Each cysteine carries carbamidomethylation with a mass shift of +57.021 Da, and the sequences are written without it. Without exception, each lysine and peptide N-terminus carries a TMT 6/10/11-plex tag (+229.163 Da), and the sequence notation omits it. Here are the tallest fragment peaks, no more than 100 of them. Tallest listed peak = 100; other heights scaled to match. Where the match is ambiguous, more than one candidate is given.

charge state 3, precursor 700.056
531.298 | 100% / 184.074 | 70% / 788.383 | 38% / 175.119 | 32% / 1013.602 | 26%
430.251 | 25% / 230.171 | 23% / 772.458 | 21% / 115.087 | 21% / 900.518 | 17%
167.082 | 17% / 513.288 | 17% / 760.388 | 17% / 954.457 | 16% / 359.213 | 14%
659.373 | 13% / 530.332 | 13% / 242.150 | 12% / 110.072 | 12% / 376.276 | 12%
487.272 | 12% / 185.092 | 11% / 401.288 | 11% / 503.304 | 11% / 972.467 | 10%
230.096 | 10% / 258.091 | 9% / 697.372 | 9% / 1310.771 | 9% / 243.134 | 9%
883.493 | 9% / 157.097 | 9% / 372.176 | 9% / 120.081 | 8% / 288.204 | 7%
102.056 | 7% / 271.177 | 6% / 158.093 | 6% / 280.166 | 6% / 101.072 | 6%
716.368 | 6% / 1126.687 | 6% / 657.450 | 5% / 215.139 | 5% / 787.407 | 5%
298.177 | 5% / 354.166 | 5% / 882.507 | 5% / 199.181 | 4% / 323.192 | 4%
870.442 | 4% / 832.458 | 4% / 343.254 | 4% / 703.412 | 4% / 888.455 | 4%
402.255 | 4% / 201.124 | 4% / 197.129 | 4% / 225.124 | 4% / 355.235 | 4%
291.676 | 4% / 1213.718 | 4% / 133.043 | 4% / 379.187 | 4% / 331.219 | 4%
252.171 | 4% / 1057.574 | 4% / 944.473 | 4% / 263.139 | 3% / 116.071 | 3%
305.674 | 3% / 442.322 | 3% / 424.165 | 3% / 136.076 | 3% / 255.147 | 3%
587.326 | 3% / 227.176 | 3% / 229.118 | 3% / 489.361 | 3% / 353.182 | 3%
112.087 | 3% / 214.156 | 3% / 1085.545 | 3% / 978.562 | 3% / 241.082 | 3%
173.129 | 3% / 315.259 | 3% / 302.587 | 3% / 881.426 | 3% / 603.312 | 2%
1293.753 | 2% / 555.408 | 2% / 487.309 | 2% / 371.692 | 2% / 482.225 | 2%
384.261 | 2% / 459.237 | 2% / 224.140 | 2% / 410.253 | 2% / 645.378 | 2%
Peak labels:
* 531.298 = b3
* 788.383 = b5
* 175.119 = y1
* 1013.602 = y8
* 430.251 = b2
* 230.171 = intact tag
* 772.458 = y6
* 900.518 = y7
* 167.082 = internal PS-H2O
* 513.288 = b3-H2O
* 760.388 = a5
* 954.457 = b7-H2O
* 359.213 = b1
* 659.373 = y5
* 530.332 = y4
* 242.150 = internal LQ
* 185.092 = internal PS
* 401.288 = y3
* 503.304 = a3
* 972.467 = b7
* 230.096 = internal PC-CO
* 258.091 = internal PC
* 1310.771 = y11
* 243.134 = internal LE
* 883.493 = y7-NH3
* 157.097 = internal PS-CO
* 372.176 = internal LEE
* 288.204 = y2
* 102.056 = E immonium
* 271.177 = y2-NH3
* 158.093 = y1-NH3
* 280.166 = internal PSI-H2O
* 101.072 = Q immonium
* 1126.687 = y9
* 215.139 = internal LE-CO
* 298.177 = internal PSI
* 354.166 = internal LEE-H2O
* 882.507 = y7-H2O
* 199.181 = internal IL-CO
* 402.255 = a2
* 201.124 = internal SI
* 225.124 = internal LE-H2O
* 355.235 = internal ILQ
* 1213.718 = y10
* 133.043 = C(cam) immonium
* 331.219 = a1
* 944.473 = a7
* 227.176 = internal IL
* 112.087 = R-NH3 immonium
* 214.156 = internal LQ-CO
* 1085.545 = b8
* 173.129 = internal SI-CO
* 1293.753 = y11-NH3
* 384.261 = y3-NH3
Proposed sequence: EATPCPSILQLEELLR, secure
Modifications: only the fixed ones
Calculated mass: 2097.1343 Da
Intensity explained: 70%
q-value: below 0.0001
From protein: Dual specificity protein phosphatase 13A (Dusp13a, Q6B8I0)
Residues: 14-29
Organism: Mus musculus
Precursor neutral mass: 2097.146 Da
Stretches of unproven order: P4-C5

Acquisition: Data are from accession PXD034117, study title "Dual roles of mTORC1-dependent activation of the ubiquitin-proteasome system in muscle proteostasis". Sample organism: Mus musculus. Sample conditions: material: skeletal muscle. Digest: trypsin. Instrument | Q Exactive HF.